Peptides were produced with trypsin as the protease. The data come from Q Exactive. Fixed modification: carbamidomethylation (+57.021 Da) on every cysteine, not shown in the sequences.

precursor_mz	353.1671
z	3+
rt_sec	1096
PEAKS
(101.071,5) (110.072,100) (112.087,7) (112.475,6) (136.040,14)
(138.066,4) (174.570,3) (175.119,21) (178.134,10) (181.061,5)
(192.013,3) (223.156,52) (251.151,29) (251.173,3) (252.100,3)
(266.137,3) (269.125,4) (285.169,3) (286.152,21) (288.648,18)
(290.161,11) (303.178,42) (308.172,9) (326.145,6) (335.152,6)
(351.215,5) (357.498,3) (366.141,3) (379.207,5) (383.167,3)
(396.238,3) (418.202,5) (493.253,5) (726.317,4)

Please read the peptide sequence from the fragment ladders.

Since the precursor at m/z 353.1671 has charge 3+, its neutral mass is 1056.479 Da.

y ladder from the C-terminus, baseline water + proton = 19.018:
y1 175.119: +156.101 = R
y2 303.178: +128.059 = Q
y3 418.202: +115.024 = D
Going from the last y ion to the whole peptide (MH+): 639.28 = a stretch that the mass alone does not identify

b series, read from the N-terminus, beginning at a proton (1.007):
b2 251.151: +250.144 = a gap, perhaps H + L/I
b3 308.172: +57.021 = G
b4 379.207: +71.035 = A
b5 493.253: +114.046 = N

Across the two ladders, b 493.253 to the complement of y 418.202: 147.04 = M(+15.99)

Putting the steps together: <gap 250.144>GANM(+15.99)DQR. This is not a full sequence.

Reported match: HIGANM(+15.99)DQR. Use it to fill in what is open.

250.144 = HI (calculated 250.143)
Whole peptide: calculated 1056.477 Da, measured 1056.479.

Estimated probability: 99%
Labelled peaks: 110.072 -> imm H; 223.156 -> a2; 303.178 -> y2; 251.151 -> b2; 286.152 -> y2-NH3; 175.119 -> y1; 290.161 -> b3-H2O; 308.172 -> b3; 112.087 -> imm R-NH3; 418.202 -> y3; 493.253 -> b5; 101.071 -> imm Q; 379.207 -> b4; 351.215 -> a4; 285.169 -> y2-H2O